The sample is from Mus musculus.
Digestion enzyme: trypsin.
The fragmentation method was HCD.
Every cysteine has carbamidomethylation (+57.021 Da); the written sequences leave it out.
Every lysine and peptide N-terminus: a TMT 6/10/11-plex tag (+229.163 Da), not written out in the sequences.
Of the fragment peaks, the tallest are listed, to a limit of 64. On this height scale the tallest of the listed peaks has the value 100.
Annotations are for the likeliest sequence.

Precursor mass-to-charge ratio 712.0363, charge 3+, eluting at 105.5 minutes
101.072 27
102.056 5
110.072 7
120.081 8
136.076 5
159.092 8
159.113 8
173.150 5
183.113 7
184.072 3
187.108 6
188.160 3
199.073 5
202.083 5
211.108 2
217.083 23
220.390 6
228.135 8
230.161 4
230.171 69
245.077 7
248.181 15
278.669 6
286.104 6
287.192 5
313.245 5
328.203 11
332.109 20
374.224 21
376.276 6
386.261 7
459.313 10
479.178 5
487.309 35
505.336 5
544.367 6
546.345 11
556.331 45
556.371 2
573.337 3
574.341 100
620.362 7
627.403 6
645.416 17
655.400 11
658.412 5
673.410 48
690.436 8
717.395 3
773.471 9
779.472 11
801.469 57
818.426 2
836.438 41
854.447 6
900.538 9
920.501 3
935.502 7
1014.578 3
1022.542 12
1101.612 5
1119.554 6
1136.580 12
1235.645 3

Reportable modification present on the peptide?
Modified: yes (phosphorylation on S14).

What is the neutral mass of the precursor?
The value is 2133.087 Da, the product of (m/z − 1.00728) and 3.

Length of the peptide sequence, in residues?
15 residues long.

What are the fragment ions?
287.192 = b1+ +G; 374.224 = b2+ +S; 487.309 = b3+ +I; 574.341 = b4+ +S; 673.410 = b5+ +V; 801.469 = b6+ +Q; 900.538 = b7+ +V; 1014.578 = b8+ +N; 1101.612 = b9+ +S; 779.472 = b11++ +VK; 217.083 = y2-H3PO4+; 332.109 = y3-H3PO4+; 479.178 = y4-H3PO4+; 836.438 = y5-H3PO4+; 935.502 = y6-H3PO4+; 1022.542 = y7-H3PO4+; 1136.580 = y8-H3PO4+; 1235.645 = y9-H3PO4+; 556.331 = b4-H2O+; 655.400 = b5-H2O+; 459.313 = a3+; 546.345 = a4+; 645.416 = a5+; 773.471 = a6+; 159.113 = SV-CO internal; 184.072 = NS-H2O internal; 187.108 = SV internal; 202.083 = NS internal; 228.135 = VQ internal; 505.336 = KF internal; 544.367 = SVK internal; 620.362 = KFD internal; 658.412 = NSVK internal; 101.072 = Q immonium; 102.056 = E immonium; 120.081 = F immonium; 230.171 = intact tag

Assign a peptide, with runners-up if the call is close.
  GSISVQVNSVKFDS[Phospho]E (confidence 0.99)

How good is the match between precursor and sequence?
The deviation from the calculated m/z of 712.0326 is +5.2 ppm.

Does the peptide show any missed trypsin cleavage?
No cut occurred after K11, so the count is 1.

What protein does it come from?
Nucleolar and coiled-body phosphoprotein 1 (Nolc1, E9Q5C9), residues 688 to 702.

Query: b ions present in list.
b1, b2, b3, b4, b5, b6, b7, b8, b9 and b11.